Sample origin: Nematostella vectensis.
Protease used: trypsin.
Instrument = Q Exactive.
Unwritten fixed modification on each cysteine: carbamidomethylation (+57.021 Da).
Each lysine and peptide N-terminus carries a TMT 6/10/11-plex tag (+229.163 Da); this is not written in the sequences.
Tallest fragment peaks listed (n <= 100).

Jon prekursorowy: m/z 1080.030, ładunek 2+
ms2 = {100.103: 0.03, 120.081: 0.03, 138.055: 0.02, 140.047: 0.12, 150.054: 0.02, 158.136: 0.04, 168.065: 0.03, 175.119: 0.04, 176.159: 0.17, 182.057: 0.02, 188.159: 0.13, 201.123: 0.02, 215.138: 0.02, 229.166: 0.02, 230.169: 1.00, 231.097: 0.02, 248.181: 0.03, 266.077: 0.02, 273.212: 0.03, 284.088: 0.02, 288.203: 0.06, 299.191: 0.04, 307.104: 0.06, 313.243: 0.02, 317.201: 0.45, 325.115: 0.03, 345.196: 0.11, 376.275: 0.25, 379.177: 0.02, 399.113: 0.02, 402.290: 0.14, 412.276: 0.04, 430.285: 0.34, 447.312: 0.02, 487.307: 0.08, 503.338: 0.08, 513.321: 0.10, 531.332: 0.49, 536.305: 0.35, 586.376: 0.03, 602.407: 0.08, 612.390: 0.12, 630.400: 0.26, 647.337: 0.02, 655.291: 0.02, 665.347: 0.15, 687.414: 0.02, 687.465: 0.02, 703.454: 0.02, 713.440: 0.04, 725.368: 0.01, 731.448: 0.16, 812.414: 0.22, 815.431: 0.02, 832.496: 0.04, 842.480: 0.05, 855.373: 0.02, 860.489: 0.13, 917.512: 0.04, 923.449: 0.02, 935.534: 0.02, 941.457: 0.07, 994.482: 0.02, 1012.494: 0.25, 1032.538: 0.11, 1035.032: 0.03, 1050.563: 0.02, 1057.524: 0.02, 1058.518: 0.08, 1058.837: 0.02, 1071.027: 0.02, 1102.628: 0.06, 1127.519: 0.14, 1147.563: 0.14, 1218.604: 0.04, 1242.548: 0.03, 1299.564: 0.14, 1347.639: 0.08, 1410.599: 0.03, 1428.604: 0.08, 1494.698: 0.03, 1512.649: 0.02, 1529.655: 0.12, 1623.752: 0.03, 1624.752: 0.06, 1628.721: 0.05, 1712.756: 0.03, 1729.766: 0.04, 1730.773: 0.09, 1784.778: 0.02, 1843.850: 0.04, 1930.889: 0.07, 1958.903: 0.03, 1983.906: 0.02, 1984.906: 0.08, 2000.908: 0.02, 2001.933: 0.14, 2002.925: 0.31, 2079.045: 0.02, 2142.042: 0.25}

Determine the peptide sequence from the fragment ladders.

Precursor m/z 1080.030 at 2+ works out to 2158.045 Da neutral mass.

Reading from the C-terminal end, the y series starts at water plus a proton (19.018):
y1 376.275: +357.257 = K(+229.16)
y2 536.305: +160.030 = C(+57.02)
y3 665.347: +129.042 = E
y4 812.414: +147.067 = F
y5 941.457: +129.043 = E
y6 1012.494: +71.037 = A
y7 1127.519: +115.025 = D
y8 1242.548: +115.029 = D
y9 1299.564: +57.016 = G
y10 1428.604: +129.040 = E
y11 1529.655: +101.051 = T
y12 1628.721: +99.066 = V
y13 1729.766: +101.045 = T
Mass difference, last y ion to MH+: 429.29 = possibly L/I + S, or T + V, after taking off the terminal +229.16 (order not shown)

b ladder from the N-terminus, baseline proton = 1.007:
b1 317.201: +316.194 = S with the terminal +229.16
b2 430.285: +113.084 = L/I
b3 531.332: +101.047 = T
b4 630.400: +99.068 = V
b5 731.448: +101.048 = T
b6 860.489: +129.041 = E
b7 917.512: +57.023 = G
b8 1032.538: +115.026 = D
b9 1147.563: +115.025 = D
b10 1218.604: +71.041 = A
b11 1347.639: +129.035 = E
b12 1494.698: +147.059 = F
b13 1623.752: +129.054 = E
Gap from the last b ion to MH+ - H2O: 517.29 = possibly C(+57.02) + K(+229.16) (order not shown)

The peptide in the match is SLTVTEGDDAEFECK, at 2158.051 Da by calculation. The masses do not tell L from I, so that choice is not read from the ladders.

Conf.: very strong
Matched peaks: 376.275 = y1 +K, 536.305 = y2 +C, 665.347 = y3 +E, 812.414 = y4 +F, 941.457 = y5 +E, 1012.494 = y6 +A, 1127.519 = y7 +D, 1242.548 = y8 +D, 1299.564 = y9 +G, 1428.604 = y10 +E, 1529.655 = y11 +T, 1628.721 = y12 +V, 1729.766 = y13 +T, 317.201 = b1 +S, 430.285 = b2 +L, 531.332 = b3 +T, 630.400 = b4 +V, 731.448 = b5 +T, 860.489 = b6 +E, 917.512 = b7 +G, 1032.538 = b8 +D, 1147.563 = b9 +D, 1218.604 = b10 +A, 1347.639 = b11 +E, 1494.698 = b12 +F, 1623.752 = b13 +E, 647.337 = y3-H2O, 923.449 = y5-H2O, 994.482 = y6-H2O, 1410.599 = y10-H2O, 1712.756 = y13-NH3, 412.276 = b2-H2O, 513.321 = b3-H2O, 612.390 = b4-H2O, 713.440 = b5-H2O, 842.480 = b6-H2O, 402.290 = a2, 503.338 = a3, 602.407 = a4, 703.454 = a5, 832.496 = a6, 1071.027 = prec-H2O^2, 201.123 = int. TV, 215.138 = int. LT, 231.097 = int. TE, 120.081 = Imm-F, 230.169 = cleaved tag